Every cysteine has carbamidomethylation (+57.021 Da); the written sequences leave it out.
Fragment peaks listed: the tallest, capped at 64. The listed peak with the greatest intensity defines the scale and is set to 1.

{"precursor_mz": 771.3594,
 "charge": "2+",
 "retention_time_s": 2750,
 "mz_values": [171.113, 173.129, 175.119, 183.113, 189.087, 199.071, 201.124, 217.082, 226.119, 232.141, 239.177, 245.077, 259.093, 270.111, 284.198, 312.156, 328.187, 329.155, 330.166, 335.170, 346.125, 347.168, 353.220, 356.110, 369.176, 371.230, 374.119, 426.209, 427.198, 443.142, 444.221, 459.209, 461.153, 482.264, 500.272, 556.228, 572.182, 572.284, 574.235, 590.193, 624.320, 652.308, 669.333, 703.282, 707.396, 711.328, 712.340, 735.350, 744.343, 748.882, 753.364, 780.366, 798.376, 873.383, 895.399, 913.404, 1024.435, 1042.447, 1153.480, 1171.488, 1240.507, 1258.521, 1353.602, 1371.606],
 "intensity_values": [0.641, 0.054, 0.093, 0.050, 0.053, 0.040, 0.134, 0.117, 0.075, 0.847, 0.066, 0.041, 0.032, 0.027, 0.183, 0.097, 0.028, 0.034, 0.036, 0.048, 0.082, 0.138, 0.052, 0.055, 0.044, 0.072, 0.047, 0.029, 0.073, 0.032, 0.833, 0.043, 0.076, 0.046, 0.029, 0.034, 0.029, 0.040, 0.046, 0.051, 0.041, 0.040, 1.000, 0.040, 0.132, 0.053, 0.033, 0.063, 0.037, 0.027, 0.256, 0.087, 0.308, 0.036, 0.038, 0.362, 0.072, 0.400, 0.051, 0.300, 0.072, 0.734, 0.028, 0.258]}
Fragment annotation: 171.113 is b2; 173.129 is int. LS-CO; 175.119 is y1; 183.113 is int. LS-H2O; 189.087 is int. SE-CO; 199.071 is int. SE-H2O; 201.124 is int. LS; 217.082 is int. SE; 226.119 is int. PQ; 232.141 is y2; 245.077 is int. ED; 259.093 is int. EE; 270.111 is int. PN[Deamidated]G; 284.198 is b3; 312.156 is int. LSE-H2O; 329.155 is y3-H2O; 330.166 is int. LSE; 346.125 is int. SEE; 347.168 is y3; 353.220 is b4-H2O; 356.110 is int. EED-H2O; 371.230 is b4; 374.119 is int. EED; 426.209 is y4-H2O; 427.198 is y4-NH3; 444.221 is y4; 459.209 is int. LSEE; 461.153 is int. SEED; 482.264 is b5-H2O; 500.272 is b5; 572.284 is y5; 652.308 is y6-NH3; 669.333 is y6; 744.343 is b7; 780.366 is y7-H2O; 798.376 is y7; 873.383 is b8; 895.399 is y8-H2O; 913.404 is y8; 1024.435 is y9-H2O; 1042.447 is y9; 1153.480 is y10-H2O; 1171.488 is y10; 1240.507 is y11-H2O; 1258.521 is y11; 1353.602 is y12-H2O; 1371.606 is y12
Peptide: AVLSEEDEPQPN[Deamidated]GR
Confidence in the match: very high, 99%
Modifications: deamidation on N12
Theoretical neutral mass: 1540.7005 Da
Error: +2.4 ppm
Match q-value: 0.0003
Neutral mass: 1540.704 Da
Stretches of unproven order: A1-V2

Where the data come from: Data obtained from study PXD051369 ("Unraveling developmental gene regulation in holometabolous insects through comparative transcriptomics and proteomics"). Sample organism: Bombyx mori. Enzyme: trypsin. MS/MS on Orbitrap Exploris 480, fragmentation by HCD.